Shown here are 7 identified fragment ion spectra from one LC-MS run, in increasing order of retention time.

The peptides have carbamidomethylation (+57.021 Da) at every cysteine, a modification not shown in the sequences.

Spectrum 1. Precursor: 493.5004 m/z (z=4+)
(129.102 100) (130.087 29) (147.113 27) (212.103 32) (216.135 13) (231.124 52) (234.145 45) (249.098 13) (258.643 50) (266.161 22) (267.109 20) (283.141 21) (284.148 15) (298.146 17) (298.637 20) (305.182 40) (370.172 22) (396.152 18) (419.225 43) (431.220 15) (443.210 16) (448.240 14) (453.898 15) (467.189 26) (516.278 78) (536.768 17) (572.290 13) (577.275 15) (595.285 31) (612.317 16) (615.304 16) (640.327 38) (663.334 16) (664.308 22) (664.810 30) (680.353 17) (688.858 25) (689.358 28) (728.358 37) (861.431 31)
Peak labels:
  147.113 y1+
  234.145 y2+
  305.182 y3+
  419.225 y4+
  516.278 y5+
  258.643 y5++
  640.327 y12++
  688.858 y13++
  266.161 b2+
  595.285 b5+
  298.146 b5++
  728.358 b13++
  129.102 y1-H2O+
  130.087 y1-NH3+
  216.135 y2-H2O+
  577.275 b5-H2O+
  212.103 NP internal
  249.098 HE-H2O internal
  267.109 HE internal
  283.141 PNA internal
  370.172 PNAS internal
  396.152 HEE internal
  448.240 PGHR internal
  467.189 HEEA internal
  689.358 y13++ isotope
Putative peptide: KHEEAPGHRPTTNPNASK
Posterior probability: 90%
Bond coverage: 8 of 17 | Protein match: Cysteine and glycine-rich protein 1 (CSRP1, P21291) | Order not fixed by the main ion series: K1-H2, E3-A5, G7-N13

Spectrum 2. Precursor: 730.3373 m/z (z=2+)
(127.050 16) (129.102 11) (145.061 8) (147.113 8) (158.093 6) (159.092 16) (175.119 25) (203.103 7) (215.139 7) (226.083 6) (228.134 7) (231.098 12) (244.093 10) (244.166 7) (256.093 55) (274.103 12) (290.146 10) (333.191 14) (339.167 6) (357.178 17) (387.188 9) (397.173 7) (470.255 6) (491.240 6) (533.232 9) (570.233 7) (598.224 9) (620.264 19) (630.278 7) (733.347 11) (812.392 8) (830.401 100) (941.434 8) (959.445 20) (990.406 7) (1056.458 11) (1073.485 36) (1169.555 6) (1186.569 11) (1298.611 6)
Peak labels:
  175.119 y1+
  290.146 y2+
  533.232 y4+
  620.264 y5+
  733.347 y6+
  830.401 y7+
  959.445 y8+
  1073.485 y9+
  1186.569 y10+
  145.061 b1+
  274.103 b2+
  387.188 b3+
  630.278 b5+
  158.093 y1-NH3+
  812.392 y7-H2O+
  941.434 y8-H2O+
  1056.458 y9-NH3+
  1169.555 y10-NH3+
  256.093 b2-H2O+
  226.083 NE-H2O internal
  228.134 LN internal
  244.093 NE internal
  339.167 ELN-H2O internal
  357.178 ELN internal
Putative peptide: [Carbamyl]-TELNEPLSNEDR
Posterior probability: 99%
Bond coverage: 10 of 11 | Protein match: 14-3-3 protein eta (YWHAH, Q04917) | Order not fixed by the main ion series: N9-E10

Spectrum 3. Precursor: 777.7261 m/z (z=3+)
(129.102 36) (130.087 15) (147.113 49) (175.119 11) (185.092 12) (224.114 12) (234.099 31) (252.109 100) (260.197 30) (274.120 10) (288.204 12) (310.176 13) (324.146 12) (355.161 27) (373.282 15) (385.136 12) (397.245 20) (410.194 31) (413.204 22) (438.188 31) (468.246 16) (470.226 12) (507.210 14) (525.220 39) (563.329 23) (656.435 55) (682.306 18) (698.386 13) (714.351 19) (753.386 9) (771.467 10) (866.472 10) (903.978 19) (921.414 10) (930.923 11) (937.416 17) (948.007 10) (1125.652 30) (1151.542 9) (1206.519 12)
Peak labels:
  147.113 y1+
  260.197 y2+
  373.282 y3+
  656.435 y6+
  771.467 y7+
  1125.652 y10+
  563.329 y10++
  903.978 y17++
  252.109 b3+
  438.188 b4+
  525.220 b5+
  937.416 b9+
  1206.519 b12+
  129.102 y1-H2O+
  130.087 y1-NH3+
  234.099 b3-H2O+
  507.210 b5-H2O+
  921.414 b18-H2O++
  224.114 a3+
  410.194 a4+
  185.092 SP internal
  274.120 WS internal
  324.146 HW internal
  385.136 DGPD internal
  397.245 PSVL internal
  413.204 PSLD internal
  470.226 DPEK internal
  682.306 PDPEKD internal
Putative peptide: GGHWSPSLDGPDPEKDPSVLIK
Posterior probability: 99%
Bond coverage: 10 of 21 | Protein match: Cell division cycle and apoptosis regulator protein 1 (CCAR1, Q8IX12) | Order not fixed by the main ion series: G1-H3, P6-D9, G10-D12, P13-K15, P17-V19

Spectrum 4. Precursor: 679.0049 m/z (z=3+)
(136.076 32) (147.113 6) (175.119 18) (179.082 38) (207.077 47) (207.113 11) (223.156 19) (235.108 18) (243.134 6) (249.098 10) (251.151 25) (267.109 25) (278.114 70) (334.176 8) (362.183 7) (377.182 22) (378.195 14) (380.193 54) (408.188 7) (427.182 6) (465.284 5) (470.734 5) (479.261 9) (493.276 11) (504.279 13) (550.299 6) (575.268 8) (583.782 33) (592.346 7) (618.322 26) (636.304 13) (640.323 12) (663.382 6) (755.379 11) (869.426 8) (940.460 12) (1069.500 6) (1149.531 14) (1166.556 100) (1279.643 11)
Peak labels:
  175.119 y1+
  504.279 y4+
  618.322 y5+
  755.379 y6+
  378.195 y6++
  869.426 y7+
  940.460 y8+
  470.734 y8++
  1069.500 y9+
  1166.556 y10+
  583.782 y10++
  1279.643 y11+
  640.323 y11++
  207.077 b1+
  278.114 b2+
  377.182 b3+
  1149.531 y10-NH3+
  575.268 y10-NH3++
  179.082 a1+
  223.156 HL-CO internal
  243.134 LE internal
  249.098 EH-H2O internal
  251.151 HL internal
  267.109 EH internal
  362.183 LEH-H2O internal
  380.193 LEH internal
  479.261 VLEH internal
  493.276 LEHL internal
  136.076 immonium Y
Putative peptide: [Carbamyl]-YAVLEHLPEANHNSLER
Posterior probability: 99%
Bond coverage: 12 of 16 | Protein match: Unconventional myosin-IXb (MYO9B, Q13459) | Order not fixed by the main ion series: L4-H6, S14-E16

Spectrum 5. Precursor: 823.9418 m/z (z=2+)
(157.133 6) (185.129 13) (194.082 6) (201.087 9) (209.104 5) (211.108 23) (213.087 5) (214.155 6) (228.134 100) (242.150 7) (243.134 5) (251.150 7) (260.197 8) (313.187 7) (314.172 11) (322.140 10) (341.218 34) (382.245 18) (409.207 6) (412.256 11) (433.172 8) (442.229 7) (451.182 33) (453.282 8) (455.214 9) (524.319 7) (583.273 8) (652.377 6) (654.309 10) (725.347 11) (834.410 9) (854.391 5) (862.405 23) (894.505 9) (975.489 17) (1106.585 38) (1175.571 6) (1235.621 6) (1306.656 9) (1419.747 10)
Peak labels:
  382.245 y3+
  453.282 y4+
  524.319 y5+
  652.377 y6+
  894.505 y8+
  1106.585 y10+
  1235.621 y11+
  1306.656 y12+
  1419.747 y13+
  228.134 b2+
  341.218 b3+
  412.256 b4+
  211.108 b2-NH3+
  157.133 LA-CO internal
  185.129 LA internal
  201.087 AE internal
  209.104 AH internal
  213.087 PD internal
  214.155 QL-CO internal
  242.150 QL internal
  243.134 LE internal
  251.150 HL internal
  313.187 QLA internal
  314.172 LAE internal
  442.229 QLAE internal
  455.214 EPDL internal
  583.273 PDLEQ internal
  654.309 PDLEQA internal
Putative peptide: VQLAEPDLEQAAHLI
Posterior probability: 99%
Bond coverage: 9 of 14 | Protein match: Translational activator of cytochrome c oxidase 1 (TACO1, Q9BSH4) | Order not fixed by the main ion series: V1-Q2, P6-D7, L8-E9, H13-I15

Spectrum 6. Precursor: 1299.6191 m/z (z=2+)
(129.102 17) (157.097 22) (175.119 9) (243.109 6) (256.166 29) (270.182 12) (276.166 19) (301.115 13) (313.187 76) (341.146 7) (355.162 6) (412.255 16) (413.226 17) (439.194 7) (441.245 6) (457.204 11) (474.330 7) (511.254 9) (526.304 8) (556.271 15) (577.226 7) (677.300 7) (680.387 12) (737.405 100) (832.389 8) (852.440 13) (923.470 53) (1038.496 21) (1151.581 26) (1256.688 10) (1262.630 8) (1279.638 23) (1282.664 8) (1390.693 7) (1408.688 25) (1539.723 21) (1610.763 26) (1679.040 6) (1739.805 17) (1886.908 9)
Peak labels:
  175.119 y1+
  276.166 y2+
  413.226 y3+
  680.387 y6+
  737.405 y7+
  852.440 y8+
  923.470 y9+
  1038.496 y10+
  1151.581 y11+
  1279.638 y12+
  1408.688 y13+
  1539.723 y14+
  1610.763 y15+
  1739.805 y16+
  157.097 b1+
  256.166 b2+
  313.187 b3+
  412.255 b4+
  526.304 b6+
  129.102 a1+
  301.115 GGAD internal
Putative peptide: [Carbamyl]-IVGVGGADFEAMEQLDADGGPLHTR
Posterior probability: 99%
Bond coverage: 19 of 24 | Protein match: Copine-1 (CPNE1, Q99829) | Order not fixed by the main ion series: A7-F9, G20-L22

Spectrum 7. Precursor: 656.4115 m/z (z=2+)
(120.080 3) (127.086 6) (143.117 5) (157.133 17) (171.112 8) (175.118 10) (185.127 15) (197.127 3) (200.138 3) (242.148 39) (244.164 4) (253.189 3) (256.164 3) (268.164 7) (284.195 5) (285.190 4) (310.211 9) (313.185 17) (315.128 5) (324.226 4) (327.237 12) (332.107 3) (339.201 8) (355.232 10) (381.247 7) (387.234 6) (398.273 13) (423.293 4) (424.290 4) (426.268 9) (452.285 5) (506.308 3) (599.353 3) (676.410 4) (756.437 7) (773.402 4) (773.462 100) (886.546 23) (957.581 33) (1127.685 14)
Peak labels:
  175.118 y1+
  506.308 y4+
  676.410 y6+
  773.462 y7+
  387.234 y7++
  886.546 y8+
  957.581 y9+
  1127.685 y11+
  185.127 b2+
  242.148 b3+
  355.232 b4+
  426.268 b5+
  756.437 y7-NH3+
  157.133 a2+
  327.237 a4+
  398.273 a5+
  143.117 LG-CO internal
  171.112 LG internal
  268.164 LPG internal
  284.195 LGL internal
  339.201 ALPG internal
  381.247 LPGL internal
  452.285 PGLAL internal
  599.353 PGLALF internal
  120.080 immonium F
Putative peptide: ALGLALPGLALFR
Posterior probability: 99%
Bond coverage: 8 of 12 | Protein match: Antigen peptide transporter 1 (TAP1, Q03518) | Order not fixed by the main ion series: A1-L2, G8-L9, A10-F12

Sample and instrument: In terms of species, the sample is from Homo sapiens. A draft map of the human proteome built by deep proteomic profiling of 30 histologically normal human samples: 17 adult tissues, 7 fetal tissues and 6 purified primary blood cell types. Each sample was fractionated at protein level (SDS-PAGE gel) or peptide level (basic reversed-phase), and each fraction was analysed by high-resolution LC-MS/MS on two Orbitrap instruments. Sample details: clinical group: histologically normal; time: adult; material: monocytes; extract: basic reversed-phase peptide fractionation; method: basic reversed-phase fractionation, LTQ Orbitrap Elite; fraction: 08. For these spectra the fragmentation method was HCD.